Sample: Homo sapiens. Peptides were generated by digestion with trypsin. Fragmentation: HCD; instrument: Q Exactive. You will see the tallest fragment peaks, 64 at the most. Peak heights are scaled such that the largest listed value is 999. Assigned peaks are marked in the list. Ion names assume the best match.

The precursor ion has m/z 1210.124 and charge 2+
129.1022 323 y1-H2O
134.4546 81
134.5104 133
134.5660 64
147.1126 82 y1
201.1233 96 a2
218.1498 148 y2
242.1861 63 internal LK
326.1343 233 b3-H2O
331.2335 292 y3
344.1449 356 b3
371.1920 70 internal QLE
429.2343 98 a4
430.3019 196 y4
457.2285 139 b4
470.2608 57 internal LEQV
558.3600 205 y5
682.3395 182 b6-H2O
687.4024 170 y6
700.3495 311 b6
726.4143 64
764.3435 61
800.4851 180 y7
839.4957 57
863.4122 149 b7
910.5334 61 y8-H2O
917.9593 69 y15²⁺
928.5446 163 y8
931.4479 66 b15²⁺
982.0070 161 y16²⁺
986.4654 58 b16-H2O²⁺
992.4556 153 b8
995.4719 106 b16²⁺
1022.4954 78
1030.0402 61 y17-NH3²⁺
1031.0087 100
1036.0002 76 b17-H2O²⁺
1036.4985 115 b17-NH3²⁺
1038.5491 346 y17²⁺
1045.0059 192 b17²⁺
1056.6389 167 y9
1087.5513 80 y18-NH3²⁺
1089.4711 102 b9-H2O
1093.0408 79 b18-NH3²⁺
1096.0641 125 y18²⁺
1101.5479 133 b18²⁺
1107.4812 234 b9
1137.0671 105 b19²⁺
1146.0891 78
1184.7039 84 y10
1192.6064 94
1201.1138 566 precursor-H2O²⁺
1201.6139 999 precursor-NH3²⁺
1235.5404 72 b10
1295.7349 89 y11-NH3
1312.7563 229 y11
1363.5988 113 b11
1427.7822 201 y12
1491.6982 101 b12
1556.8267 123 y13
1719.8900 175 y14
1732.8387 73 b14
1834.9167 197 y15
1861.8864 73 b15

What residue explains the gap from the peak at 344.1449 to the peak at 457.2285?
They sit 113.0836 apart, and that matches leucine or isoleucine (L/I) (residue mass 113.0841).

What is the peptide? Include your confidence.
EVDLKDYEDQQKQLEQVIAK, probability 99%

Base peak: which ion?
m/z 1201.6139 is identified as precursor-NH3²⁺, representing the whole peptide after loss of ammonia.

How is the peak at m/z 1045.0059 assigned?
Ion b17²⁺ is the peak at m/z 1045.0059: the first 17 residues (EVDLKDYEDQQKQLEQV), charge 2+.